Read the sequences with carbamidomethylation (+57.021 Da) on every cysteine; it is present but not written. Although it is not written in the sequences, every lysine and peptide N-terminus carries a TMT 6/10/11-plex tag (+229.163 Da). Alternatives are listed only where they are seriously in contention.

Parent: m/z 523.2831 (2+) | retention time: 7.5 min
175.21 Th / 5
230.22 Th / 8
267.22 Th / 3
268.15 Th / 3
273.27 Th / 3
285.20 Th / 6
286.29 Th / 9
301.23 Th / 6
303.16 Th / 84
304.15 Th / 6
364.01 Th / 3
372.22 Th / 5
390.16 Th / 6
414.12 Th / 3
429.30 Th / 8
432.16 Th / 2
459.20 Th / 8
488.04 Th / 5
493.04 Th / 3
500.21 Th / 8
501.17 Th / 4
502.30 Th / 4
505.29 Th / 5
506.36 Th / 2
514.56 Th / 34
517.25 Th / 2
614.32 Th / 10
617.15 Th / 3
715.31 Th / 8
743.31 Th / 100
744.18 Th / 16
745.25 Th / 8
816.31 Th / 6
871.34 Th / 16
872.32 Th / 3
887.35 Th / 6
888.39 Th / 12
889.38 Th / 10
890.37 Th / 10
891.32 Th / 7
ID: AQANEQR [99%]
Molecular formula: C39[13C]4H73N14[15N]O15
Precursor mass error: +0.1 ppm
Explained intensity: 70%
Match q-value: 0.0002
Precursor neutral mass: 1044.552 Da
Order taken from the database: none
Ions assigned: {"743.31": "b5", "303.16": "y2", "514.56": "parent-H2O(2+)", "871.34": "b6", "744.18": "b5 M+1", "614.32": "b4", "286.29": "y2-NH3", "429.30": "b2", "500.21": "b3", "285.20": "y2-H2O", "301.23": "b1", "175.21": "y1", "617.15": "y5", "273.27": "a1", "414.12": "y3-H2O", "872.32": "b6 M+1", "432.16": "y3"}

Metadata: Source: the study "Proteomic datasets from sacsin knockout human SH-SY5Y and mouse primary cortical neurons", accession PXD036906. Sample organism: Mus musculus. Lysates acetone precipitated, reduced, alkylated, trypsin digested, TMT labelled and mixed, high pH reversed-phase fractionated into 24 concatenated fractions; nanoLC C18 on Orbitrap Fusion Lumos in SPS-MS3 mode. The sample was digested using trypsin. Fragmented by CID. Fragment tolerance: 0.5 m/z.